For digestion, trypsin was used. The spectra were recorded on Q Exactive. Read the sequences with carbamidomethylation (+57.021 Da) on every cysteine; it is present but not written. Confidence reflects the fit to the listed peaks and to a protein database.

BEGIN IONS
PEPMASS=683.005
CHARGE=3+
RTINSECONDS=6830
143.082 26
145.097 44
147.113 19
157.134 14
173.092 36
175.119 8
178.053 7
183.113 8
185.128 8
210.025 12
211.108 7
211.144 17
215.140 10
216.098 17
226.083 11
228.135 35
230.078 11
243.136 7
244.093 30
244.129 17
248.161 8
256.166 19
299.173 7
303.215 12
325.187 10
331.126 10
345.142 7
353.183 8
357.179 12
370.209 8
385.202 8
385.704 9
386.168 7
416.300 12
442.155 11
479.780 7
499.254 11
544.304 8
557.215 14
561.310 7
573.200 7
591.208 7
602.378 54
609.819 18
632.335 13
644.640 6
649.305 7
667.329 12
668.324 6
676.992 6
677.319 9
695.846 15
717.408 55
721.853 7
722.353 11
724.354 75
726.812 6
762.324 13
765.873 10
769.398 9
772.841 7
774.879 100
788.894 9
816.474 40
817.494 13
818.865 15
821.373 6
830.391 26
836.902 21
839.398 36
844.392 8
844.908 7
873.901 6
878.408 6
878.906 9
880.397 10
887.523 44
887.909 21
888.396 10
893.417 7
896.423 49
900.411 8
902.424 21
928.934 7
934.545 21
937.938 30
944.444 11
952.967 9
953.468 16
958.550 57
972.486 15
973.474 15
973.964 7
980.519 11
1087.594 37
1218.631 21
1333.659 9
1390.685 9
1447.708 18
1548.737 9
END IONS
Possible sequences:
1. AALNETGGDMEAAVDWLRK (confidence 0.99)
PTMs: none
Elemental formula: C87H139N25O30S
Intensity explained: 63%
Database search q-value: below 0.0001
Neutral mass: 2045.993 Da
Explained peaks: 774.88 (y14^2+), 724.35 (y13^2+), 958.55 (y8), 717.41 (y5), 602.38 (y4), 896.42 (y16^2+), 887.52 (y7), 816.47 (y6), 1087.59 (y9), 839.40 (y15^2+), 228.14 (internal LN), 244.09 (internal NE), 143.08 (b2), 830.39 (y15-H2O^2+), 1218.63 (y10), 887.91 (y16-NH3^2+), 147.11 (y1), 256.17 (b3), 609.82 (y10^2+), 1447.71 (y13), 216.10 (internal TGG), 953.47 (y17^2+ 13C), 695.85 (y12^2+), 157.13 (internal AL-CO), 303.22 (y2), 667.33 (y11^2+), 416.30 (y3), 357.18 (internal LNE), 226.08 (internal NE-H2O), 944.44 (y17-NH3^2+), 499.25 (b5), 230.08 (internal GGD), 331.13 (internal TGGD), 765.87 (y14-H2O^2+), 1548.74 (y14), 1333.66 (y11), 1390.69 (y12), 952.97 (y17^2+), 185.13 (internal AL), 353.18 (b4-NH3), 544.30 (y9^2+), 370.21 (b4), 479.78 (y8^2+), 345.14 (internal NET), 299.17 (internal ALN), 676.99 (precursor-H2O^3+)